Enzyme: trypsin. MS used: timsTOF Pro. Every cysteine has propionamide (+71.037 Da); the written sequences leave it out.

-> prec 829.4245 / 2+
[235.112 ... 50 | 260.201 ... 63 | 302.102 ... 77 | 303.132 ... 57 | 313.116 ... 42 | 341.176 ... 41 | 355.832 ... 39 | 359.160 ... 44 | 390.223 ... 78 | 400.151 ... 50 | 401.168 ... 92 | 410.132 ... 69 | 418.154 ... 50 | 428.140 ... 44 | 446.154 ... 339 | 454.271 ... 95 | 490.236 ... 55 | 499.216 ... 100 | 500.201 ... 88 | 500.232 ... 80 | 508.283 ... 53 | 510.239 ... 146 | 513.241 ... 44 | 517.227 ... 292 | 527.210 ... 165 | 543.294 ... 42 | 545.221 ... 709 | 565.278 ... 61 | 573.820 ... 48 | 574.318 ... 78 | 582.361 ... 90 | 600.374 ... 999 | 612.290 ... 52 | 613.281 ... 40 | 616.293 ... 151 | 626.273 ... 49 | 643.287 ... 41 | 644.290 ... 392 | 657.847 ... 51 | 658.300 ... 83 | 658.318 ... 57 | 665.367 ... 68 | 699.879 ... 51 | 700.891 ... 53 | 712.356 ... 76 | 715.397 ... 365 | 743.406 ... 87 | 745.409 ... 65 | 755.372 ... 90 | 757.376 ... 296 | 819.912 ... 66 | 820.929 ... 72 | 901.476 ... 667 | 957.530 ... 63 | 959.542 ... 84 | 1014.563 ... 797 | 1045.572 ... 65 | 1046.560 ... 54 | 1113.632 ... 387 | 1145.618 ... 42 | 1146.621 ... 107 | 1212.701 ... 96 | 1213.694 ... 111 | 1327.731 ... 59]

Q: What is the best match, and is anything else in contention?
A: {"GSDADVVIWDPDKLK": "98%"}

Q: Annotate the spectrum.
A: 260.201 is y2 | 600.374 is y5 | 715.397 is y6 | 901.476 is y7 | 1014.563 is y8 | 1113.632 is y9 | 1212.701 is y10 | 1327.731 is y11 | 699.879 is y12 2+ | 446.154 is b5 | 545.221 is b6 | 644.290 is b7 | 757.376 is b8 | 582.361 is y5-H2O | 313.116 is b4-H2O | 428.140 is b5-H2O | 527.210 is b6-H2O | 626.273 is b7-H2O | 418.154 is a5 | 517.227 is a6 | 616.293 is a7 | 401.168 is DADV internal | 1213.694 is y10 13C

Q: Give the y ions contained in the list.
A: y2, y5, y6, y7, y8, y9, y10, y11 and y12.

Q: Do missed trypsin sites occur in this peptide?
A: 1; cleavage was missed after K13.

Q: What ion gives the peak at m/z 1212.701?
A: m/z 1212.701 is due to y10, that is, the last 10 residues (VVIWDPDKLK), charge 1+.

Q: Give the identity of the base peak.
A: The m/z 600.374 peak is y5, meaning the last 5 residues (PDKLK), charge 1+.